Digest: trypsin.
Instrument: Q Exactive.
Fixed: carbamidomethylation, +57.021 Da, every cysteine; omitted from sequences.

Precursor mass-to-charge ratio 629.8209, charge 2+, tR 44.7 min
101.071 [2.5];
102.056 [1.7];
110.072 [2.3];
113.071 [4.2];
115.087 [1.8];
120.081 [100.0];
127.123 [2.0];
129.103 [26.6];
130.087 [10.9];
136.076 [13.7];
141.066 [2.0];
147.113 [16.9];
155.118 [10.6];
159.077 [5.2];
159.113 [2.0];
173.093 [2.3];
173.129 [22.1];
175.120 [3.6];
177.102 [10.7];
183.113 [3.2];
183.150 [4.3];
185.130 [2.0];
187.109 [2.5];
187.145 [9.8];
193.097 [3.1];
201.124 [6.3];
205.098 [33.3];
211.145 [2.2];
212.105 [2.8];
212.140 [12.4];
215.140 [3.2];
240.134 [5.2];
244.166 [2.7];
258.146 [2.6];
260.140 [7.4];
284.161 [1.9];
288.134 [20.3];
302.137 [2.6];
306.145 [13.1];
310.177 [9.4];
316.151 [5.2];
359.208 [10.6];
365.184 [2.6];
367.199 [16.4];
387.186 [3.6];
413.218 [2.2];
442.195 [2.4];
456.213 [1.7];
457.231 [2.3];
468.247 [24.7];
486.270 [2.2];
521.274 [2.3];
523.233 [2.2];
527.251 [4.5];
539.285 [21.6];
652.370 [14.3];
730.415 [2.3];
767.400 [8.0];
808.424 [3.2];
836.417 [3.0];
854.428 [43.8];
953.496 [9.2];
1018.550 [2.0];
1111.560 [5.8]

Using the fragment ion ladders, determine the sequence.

Neutral precursor mass: 1257.627 Da, from m/z 629.8209 at charge 2+.

The y ions, taken from the C-terminus, build up from water plus a proton (19.018):
y1 147.113: +128.095 = K
y2 310.177: +163.064 = Y
y3 367.199: +57.022 = G
y4 468.247: +101.048 = T
y5 539.285: +71.038 = A
y6 652.370: +113.085 = L/I
y7 767.400: +115.030 = D
y8 854.428: +87.028 = S
y9 953.496: +99.068 = V
y11 1111.560: +158.064 = a gap consistent with A + S, or G + T
From the final y ion to the full peptide (MH+): 147.07 = F

b fragments, read from the N-terminus, starting with one proton (1.007):
b2 205.098: +204.091 = a gap consistent with F + G
b3 306.145: +101.047 = T

Given the precursor mass, the b ion at 205.098 and the y ion at 1111.560 break bonds that are 57.02 apart: G

We match the spectrum to FGTVSDIATGYK, calculated mass 1257.624 Da. These steps cannot tell L from I.

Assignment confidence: 99%
Peak labels:
120.08,Imm-F
854.43,y8
205.10,b2
129.10,y1-H2O
468.25,y4
173.13,int TV-CO
539.29,y5
288.13,b3-H2O
147.11,y1
367.20,y3
652.37,y6
136.08,Imm-Y
306.15,b3
130.09,y1-NH3
177.10,a2
310.18,y2
953.50,y9
767.40,y7
201.12,int TV
1111.56,y11
240.13,int GTV-H2O
159.08,int GT
316.15,int SDI
387.19,int SDIA
183.11,int TV-H2O
836.42,y8-H2O
258.15,int GTV
302.14,int VSD
187.11,int VS
521.27,y5-H2O
173.09,int AT
185.13,int IA
141.07,int GT-H2O
159.11,int VS-CO